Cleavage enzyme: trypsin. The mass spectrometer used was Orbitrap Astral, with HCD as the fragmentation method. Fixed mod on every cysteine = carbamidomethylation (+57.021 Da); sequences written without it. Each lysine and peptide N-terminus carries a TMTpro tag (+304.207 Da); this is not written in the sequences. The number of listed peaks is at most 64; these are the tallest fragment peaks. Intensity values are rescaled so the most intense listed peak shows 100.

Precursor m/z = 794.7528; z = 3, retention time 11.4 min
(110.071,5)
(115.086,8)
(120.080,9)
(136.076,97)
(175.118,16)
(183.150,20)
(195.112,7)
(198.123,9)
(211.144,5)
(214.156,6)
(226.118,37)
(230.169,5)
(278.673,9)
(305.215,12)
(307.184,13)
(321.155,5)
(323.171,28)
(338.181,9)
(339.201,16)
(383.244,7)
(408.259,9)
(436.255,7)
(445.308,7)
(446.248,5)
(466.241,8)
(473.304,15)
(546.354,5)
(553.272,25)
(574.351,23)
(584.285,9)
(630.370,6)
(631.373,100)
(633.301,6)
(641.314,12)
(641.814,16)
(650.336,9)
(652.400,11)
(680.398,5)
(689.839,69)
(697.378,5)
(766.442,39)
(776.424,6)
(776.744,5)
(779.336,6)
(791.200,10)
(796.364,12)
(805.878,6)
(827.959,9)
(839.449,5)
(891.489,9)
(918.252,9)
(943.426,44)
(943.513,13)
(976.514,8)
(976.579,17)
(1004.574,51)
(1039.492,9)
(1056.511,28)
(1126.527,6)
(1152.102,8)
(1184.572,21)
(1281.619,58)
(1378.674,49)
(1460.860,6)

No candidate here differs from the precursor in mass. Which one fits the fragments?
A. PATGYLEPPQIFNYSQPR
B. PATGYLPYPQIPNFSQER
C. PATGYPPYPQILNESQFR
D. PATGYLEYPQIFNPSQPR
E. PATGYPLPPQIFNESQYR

The answer is E. For the b and y ions, the match counts are 5 for A, 7 for B, 5 for C, 4 for D and 17 for E.

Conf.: 99%
Matched peaks:
175.118 → y1 +R
338.181 → y2 +Y
466.241 → y3 +Q
553.272 → y4 +S
796.364 → y6 +NE
943.426 → y7 +F
1056.511 → y8 +I
1184.572 → y9 +Q
1281.619 → y10 +P
641.314 → y10²⁺
1378.674 → y11 +P
689.839 → y11²⁺
473.304 → b2 +PA
574.351 → b3 +T
631.373 → b4 +G
891.489 → b6 +YP
1004.574 → b7 +L
321.155 → y2-NH3
779.336 → y6-NH3
1039.492 → y8-NH3
776.424 → b5-H2O
445.308 → a2
546.354 → a3
976.579 → a7
183.150 → internal PL-CO
195.112 → internal PP
198.123 → internal PQ-CO
211.144 → internal PL
226.118 → internal PQ
323.171 → internal PPQ
339.201 → internal PQI
436.255 → internal LPPQ
120.080 → imm(F)
136.076 → imm(Y)
305.215 → tag ion
641.814 → y10²⁺ isotope